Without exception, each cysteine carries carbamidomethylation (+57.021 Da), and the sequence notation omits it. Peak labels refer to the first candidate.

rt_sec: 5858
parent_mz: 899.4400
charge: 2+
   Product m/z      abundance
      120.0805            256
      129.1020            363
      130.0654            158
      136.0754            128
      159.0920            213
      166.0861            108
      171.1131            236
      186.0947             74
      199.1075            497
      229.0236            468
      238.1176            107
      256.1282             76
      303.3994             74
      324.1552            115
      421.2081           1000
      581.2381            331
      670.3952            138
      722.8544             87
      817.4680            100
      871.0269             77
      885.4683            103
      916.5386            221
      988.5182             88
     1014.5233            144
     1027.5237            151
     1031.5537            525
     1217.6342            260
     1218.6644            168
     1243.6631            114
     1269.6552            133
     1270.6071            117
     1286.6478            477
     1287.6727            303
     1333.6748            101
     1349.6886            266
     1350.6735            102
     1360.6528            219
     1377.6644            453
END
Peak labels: 120.0805 is F immonium; 159.0920 is W immonium; 166.0861 is y1; 171.1131 is internal PT-CO; 199.1075 is internal PT; 238.1176 is internal PTG-H2O; 256.1282 is internal PTG; 324.1552 is y3; 421.2081 is y4; 581.2381 is y5; 670.3952 is b5; 817.4680 is b6; 916.5386 is b7; 1014.5233 is b8-NH3; 1031.5537 is b8; 1217.6342 is b9; 1360.6528 is b10-NH3; 1377.6644 is b10
Sequence: [Carbamyl]-KRTIQFVDWCPTGF (confidence 25%) / K[Carbamyl]RTIQFVDWCPTGF (confidence 15%)
Observed mass: 1796.865 Da

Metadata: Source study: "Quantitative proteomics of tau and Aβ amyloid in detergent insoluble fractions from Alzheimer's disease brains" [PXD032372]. The sample was taken from Homo sapiens. 1% sarkosyl extraction of frontal cortex, 100,000g pellet, trypsin or Lys-N digestion, stable isotope labelled standards, label-free LC-MS/MS on Orbitrap. Sample details: material: frontal cortex; clinical group: Alzheimer's disease. The enzyme used for digestion was Lys-N. Spectra were acquired by HCD fragmentation; the instrument was Orbitrap Eclipse.